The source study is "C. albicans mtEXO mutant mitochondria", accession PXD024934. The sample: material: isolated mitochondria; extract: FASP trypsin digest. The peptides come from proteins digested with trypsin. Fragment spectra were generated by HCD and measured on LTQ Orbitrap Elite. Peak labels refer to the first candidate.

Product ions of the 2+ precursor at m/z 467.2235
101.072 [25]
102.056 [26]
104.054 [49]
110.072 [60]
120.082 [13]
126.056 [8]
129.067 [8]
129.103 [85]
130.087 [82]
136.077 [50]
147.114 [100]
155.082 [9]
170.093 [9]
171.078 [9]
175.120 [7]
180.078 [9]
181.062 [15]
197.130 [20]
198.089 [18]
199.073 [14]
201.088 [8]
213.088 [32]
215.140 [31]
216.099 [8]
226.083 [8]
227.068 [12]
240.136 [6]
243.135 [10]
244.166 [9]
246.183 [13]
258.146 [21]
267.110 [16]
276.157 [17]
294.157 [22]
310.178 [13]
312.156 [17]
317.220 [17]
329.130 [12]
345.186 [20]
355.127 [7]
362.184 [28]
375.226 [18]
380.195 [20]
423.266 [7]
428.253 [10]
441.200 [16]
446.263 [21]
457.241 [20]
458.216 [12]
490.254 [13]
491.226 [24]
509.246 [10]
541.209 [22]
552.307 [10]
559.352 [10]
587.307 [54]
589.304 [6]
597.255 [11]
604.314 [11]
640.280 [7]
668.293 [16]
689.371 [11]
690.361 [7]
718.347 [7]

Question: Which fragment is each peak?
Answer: 147.114 (y1 +K), 276.157 (y2 +E), 375.226 (y3 +V), 490.254 (y4 +D), 587.307 (y5 +P), 294.157 (y5 2+), 718.347 (y6 +M), 216.099 (b2 +QS), 129.103 (y1-H2O), 130.087 (y1-NH3), 258.146 (y2-H2O), 198.089 (b2-H2O), 199.073 (b2-NH3), 329.130 (b3-H2O), 541.209 (b5-H2O), 640.280 (b6-H2O), 101.072 (a1), 458.216 (p-H2O 2+), 312.156 (internal-PDV), 441.200 (internal-PDVE), 102.056 (imm. E), 104.054 (imm. M)

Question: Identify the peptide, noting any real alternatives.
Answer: QSMPDVEK
Est. probability: 0.99

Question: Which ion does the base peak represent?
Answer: At m/z 147.114 the ion is y1, which denotes the last residue (K), charge 1+.

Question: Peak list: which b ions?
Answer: b2.

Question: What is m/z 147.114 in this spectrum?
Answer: The ion y1 gives the peak at m/z 147.114; it corresponds to the last residue (K), charge 1+.